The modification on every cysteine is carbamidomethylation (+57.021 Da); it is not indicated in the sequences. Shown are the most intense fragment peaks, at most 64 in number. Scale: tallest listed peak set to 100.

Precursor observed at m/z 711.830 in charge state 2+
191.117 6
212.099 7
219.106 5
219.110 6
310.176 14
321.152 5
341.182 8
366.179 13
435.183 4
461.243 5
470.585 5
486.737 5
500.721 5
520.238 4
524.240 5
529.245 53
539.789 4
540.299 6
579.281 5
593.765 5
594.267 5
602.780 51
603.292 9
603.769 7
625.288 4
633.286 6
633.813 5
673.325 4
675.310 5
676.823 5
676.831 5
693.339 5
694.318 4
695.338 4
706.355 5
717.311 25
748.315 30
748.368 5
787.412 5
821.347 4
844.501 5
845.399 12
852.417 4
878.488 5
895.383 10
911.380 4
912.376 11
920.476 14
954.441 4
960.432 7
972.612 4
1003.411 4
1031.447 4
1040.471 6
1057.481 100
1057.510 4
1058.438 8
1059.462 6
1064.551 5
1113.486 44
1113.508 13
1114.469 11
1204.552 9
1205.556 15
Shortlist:
1) AFFPDKYEDYK: 0.99
Explained intensity: 59%
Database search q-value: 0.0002
Order taken from the database: A1-F2, Y7-D9, Y10-K11
Ion assignments:
m/z 1057.48: y8
m/z 529.25: y8++
m/z 602.78: y9++
m/z 1113.49: b9
m/z 748.32: int PDKYED
m/z 717.31: y5
m/z 310.18: y2
m/z 366.18: b3
m/z 845.40: y6
m/z 1204.55: y9
m/z 341.18: int PDK
m/z 960.43: y7
m/z 219.11: b2
m/z 633.29: int PDKYE
m/z 191.12: a2
m/z 706.36: b6
m/z 594.27: y9-NH3++
m/z 520.24: y8-H2O++

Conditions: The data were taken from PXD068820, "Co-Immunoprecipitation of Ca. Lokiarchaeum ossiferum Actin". The analysed material came from Candidatus Lokiarchaeum ossiferum. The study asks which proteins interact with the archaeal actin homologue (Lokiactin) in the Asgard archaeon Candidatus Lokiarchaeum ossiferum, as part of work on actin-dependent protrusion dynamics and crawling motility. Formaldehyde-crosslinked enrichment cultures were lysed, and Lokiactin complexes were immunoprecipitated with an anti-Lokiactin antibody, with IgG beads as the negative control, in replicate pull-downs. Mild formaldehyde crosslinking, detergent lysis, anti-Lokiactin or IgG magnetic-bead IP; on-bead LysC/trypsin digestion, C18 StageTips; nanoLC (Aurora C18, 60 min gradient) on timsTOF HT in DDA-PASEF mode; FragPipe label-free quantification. Recorded for this sample: material: formaldehyde-crosslinked cell lysate; treatment: IgG beads (control); extract: immunoprecipitation, on-bead digest. Enzymatic digestion was performed using trypsin. The experiment used timsTOF HT as its mass spectrometer.